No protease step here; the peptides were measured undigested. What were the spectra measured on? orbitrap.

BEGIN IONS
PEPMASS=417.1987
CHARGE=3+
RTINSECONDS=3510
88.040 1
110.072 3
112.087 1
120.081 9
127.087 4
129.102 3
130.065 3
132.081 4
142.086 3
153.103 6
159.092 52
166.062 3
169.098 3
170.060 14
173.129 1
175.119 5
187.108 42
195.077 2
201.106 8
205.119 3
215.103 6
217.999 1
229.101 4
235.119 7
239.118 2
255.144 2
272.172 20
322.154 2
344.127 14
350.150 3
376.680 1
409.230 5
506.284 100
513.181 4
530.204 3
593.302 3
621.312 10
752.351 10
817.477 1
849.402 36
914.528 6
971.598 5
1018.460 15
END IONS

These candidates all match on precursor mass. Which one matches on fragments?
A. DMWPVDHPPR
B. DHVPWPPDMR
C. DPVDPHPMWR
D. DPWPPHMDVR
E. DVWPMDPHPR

Choice E, DVWPMDPHPR. b and y ions that find a matching peak: 5 for A, 1 for B, 1 for C, 1 for D and 10 for E.

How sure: 99%
Matched peaks: 506.28 [y4] | 159.09 [imm. W] | 187.11 [a2] | 849.40 [y7] | 272.17 [y2] | 1018.46 [y8-17] | 344.13 [internal PMD] | 621.31 [y5] | 752.35 [y6] | 201.11 [internal PM-28] | 235.12 [internal PH] | 215.10 [b2] | 409.23 [y3] | 175.12 [y1] | 229.10 [internal PM] | 530.20 [internal WPMD] | 110.07 [imm. H] | 205.12 [y3^2] | 255.14 [y2-17] | 88.04 [a1] | 112.09 [imm. R-17] | 376.68 [y6^2]